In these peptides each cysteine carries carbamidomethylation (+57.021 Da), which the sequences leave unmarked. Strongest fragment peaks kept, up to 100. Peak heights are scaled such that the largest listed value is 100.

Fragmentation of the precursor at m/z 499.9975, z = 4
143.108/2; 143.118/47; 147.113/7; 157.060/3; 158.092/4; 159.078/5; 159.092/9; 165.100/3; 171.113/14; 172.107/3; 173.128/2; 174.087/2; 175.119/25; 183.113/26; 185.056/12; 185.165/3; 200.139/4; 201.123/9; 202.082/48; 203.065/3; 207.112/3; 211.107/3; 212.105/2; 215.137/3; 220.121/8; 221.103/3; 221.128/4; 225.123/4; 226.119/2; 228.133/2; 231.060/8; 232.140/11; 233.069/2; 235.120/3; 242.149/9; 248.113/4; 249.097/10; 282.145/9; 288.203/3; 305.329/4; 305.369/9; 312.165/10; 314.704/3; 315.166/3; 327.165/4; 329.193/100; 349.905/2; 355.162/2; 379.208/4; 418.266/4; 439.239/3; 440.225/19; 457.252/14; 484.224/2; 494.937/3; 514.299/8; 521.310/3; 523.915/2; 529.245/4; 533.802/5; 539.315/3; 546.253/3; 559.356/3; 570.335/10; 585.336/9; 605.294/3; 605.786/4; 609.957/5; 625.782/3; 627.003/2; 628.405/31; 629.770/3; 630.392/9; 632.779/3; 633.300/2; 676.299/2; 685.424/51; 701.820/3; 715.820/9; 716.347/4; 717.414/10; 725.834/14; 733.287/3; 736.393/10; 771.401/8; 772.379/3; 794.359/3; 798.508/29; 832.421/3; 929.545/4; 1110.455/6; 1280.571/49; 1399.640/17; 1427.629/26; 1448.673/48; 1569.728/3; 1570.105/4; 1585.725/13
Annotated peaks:
  175.119 y1+
  232.140 y2+
  329.193 y3+
  165.100 y3++
  457.252 y4+
  570.335 y5+
  1448.673 y12+
  1585.725 y13+
  529.245 y13+++
  171.113 b2+
  1280.571 b11+
  158.092 y1-NH3+
  312.165 y3-NH3+
  439.239 y4-H2O+
  440.225 y4-NH3+
  143.118 a2+
  226.119 int. QP
  235.120 int. HP
  242.149 int. IQ
  379.208 int. IQH
Candidates, best first:
1. AVIQHPSHCLDFLQPGR with a sodium ion in place of a proton (+21.982 Da); the site is not settled [0.90]
Observed mass: 1995.961 Da

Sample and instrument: Biological source: Verticillium dahliae JR2. Recorded for this sample: strain: JR2; material: mycelium; medium: simulated xylem medium; time: 2 days; extract: GFP pull-down eluate. The proteins underwent trypsin digestion. Instrument: Q Exactive HF. Fragment peaks have been charge-reduced to 1+ wherever their charge could be determined.